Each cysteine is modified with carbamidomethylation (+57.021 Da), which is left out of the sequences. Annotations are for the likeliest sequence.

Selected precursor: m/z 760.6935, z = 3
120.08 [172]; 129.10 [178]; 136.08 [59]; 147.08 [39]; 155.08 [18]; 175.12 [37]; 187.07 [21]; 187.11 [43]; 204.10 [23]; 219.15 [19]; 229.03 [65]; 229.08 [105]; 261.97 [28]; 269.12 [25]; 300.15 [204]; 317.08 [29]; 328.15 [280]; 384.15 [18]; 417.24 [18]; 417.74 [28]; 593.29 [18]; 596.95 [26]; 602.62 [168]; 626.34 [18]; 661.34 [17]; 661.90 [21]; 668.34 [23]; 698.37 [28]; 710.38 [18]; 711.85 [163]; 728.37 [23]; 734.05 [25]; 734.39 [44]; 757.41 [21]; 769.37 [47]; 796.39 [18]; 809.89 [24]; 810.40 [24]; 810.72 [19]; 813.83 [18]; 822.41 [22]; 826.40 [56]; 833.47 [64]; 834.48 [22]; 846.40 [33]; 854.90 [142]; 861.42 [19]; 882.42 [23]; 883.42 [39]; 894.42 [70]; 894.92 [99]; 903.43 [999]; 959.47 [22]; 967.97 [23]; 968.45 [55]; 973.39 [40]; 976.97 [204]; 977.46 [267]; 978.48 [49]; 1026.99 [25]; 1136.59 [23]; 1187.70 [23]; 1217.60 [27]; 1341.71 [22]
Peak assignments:
120.08 → imm(F)
155.08 → internal-PG
175.12 → y1
229.08 → b2
269.12 → internal-PGN
300.15 → a3
328.15 → b3
384.15 → internal-PGND
417.24 → y7^2+
668.34 → y12^2+
711.85 → y13^2+
769.37 → y14^2+
826.40 → y15^2+
833.47 → y7
846.40 → y16-NH3^2+
854.90 → y16^2+
894.42 → y17-H2O^2+
894.92 → y17-NH3^2+
903.43 → y17^2+
967.97 → y18-H2O^2+
968.45 → y18-NH3^2+
976.97 → y18^2+
977.46 → y18^2+ isotope
1217.60 → y11-NH3
Proposed sequence: [Acetyl]-ADVFPGNDSTASQDVANRFAR - confident, 99%
Precursor mass error: +0.9 ppm | Cleavages seen: 10 of 20 | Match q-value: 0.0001 | Organism: Homo sapiens | Measured neutral mass: 2279.059 Da

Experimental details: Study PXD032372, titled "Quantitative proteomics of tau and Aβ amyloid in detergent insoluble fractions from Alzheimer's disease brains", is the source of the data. The biological source of the sample is Homo sapiens. Sample details: material: frontal cortex; clinical group: Alzheimer's disease. The digestion used Lys-N. Instrument and fragmentation method: Orbitrap Eclipse, HCD.